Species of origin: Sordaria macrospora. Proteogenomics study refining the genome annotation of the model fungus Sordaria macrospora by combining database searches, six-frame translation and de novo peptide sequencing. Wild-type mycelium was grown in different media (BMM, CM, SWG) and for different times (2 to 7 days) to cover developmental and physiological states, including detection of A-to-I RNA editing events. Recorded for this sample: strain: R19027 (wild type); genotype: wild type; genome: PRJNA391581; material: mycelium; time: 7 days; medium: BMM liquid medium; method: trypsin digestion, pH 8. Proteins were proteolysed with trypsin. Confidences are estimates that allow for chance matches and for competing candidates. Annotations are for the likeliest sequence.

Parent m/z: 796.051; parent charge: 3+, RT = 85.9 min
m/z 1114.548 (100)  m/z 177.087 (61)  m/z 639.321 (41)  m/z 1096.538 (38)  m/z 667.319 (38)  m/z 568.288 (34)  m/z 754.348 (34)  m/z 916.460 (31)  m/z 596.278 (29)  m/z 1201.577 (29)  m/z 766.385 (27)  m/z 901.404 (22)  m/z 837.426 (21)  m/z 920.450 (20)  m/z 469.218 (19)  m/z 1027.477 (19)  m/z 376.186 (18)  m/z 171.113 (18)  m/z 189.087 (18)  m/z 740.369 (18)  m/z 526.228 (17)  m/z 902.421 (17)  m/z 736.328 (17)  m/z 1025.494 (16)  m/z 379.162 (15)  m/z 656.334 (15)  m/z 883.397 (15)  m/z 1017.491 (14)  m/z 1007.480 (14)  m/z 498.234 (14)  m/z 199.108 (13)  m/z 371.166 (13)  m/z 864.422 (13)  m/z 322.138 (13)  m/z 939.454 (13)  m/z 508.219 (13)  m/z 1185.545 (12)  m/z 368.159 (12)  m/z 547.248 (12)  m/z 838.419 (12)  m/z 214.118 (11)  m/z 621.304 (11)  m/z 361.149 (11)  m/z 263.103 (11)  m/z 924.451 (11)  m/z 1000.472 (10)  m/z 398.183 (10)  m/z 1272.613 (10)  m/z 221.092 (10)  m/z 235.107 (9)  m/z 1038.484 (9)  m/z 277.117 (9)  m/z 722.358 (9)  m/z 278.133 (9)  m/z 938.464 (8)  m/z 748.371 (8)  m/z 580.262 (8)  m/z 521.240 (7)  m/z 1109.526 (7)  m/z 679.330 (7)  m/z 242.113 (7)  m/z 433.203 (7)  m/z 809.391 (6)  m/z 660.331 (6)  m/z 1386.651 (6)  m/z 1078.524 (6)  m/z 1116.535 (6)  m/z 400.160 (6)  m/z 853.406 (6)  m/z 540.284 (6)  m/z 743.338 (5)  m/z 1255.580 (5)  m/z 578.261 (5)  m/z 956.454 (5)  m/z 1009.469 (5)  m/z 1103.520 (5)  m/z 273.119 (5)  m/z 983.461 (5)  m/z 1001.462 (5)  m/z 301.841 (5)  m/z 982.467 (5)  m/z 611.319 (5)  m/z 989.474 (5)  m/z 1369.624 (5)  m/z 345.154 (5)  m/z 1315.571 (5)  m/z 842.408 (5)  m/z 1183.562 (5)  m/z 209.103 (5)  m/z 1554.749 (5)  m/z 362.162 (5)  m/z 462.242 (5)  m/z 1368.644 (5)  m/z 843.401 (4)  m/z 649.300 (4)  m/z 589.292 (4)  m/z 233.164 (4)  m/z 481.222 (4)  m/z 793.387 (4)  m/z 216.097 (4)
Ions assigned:
177.087 → y2 +SA
278.133 → y3 +T
656.334 → y7
916.460 → y9 +PY
1017.491 → y10 +T
1114.548 → y11 +P
1201.577 → y12 +S
1386.651 → y14 +NA
322.138 → b3 +SAY
379.162 → b4 +G
526.228 → b5 +F
639.321 → b6 +L
754.348 → b7 +D
901.404 → b8 +F
1000.472 → b9 +V
1185.545 → b11 +NA
1272.613 → b12 +S
1369.624 → b13 +P
1096.538 → y11-H2O
1183.562 → y12-H2O
1368.644 → y14-H2O
361.149 → b4-H2O
508.219 → b5-H2O
621.304 → b6-H2O
736.328 → b7-H2O
883.397 → b8-H2O
982.467 → b9-H2O
1255.580 → b12-NH3
498.234 → a5
611.319 → a6
171.113 → AV internal
189.087 → TS internal
199.108 → PT internal
209.103 → HA internal
214.118 → VN internal
221.092 → YG internal
235.107 → AY internal
263.103 → DF internal
273.119 → NAS internal
368.159 → YGF internal
376.186 → FLD internal
398.183 → PYH internal
433.203 → GFLD internal
469.218 → PYHA internal
568.288 → PYHAV internal
596.278 → PTPYH internal
667.319 → PTPYHA internal
Proposed sequence: SAYGFLDFVNASPTPYHAVATSA (confident)
Modified residues: none; Molecular formula: C110H156N26O34; Calculated monoisotopic mass: 2385.1277 Da; Bonds covered: 14 of 22; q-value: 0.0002; Source protein: aspartyl aminopeptidase (SMACR_08078, A0A8S8ZSI8); Protein positions: 56-78; Observed mass: 2385.131 Da; Cleavage: one end was not made by the enzyme; Order not shown by the fragments: S1-Y3, N10-A11, P15-Y16, H17-A20, S22-A23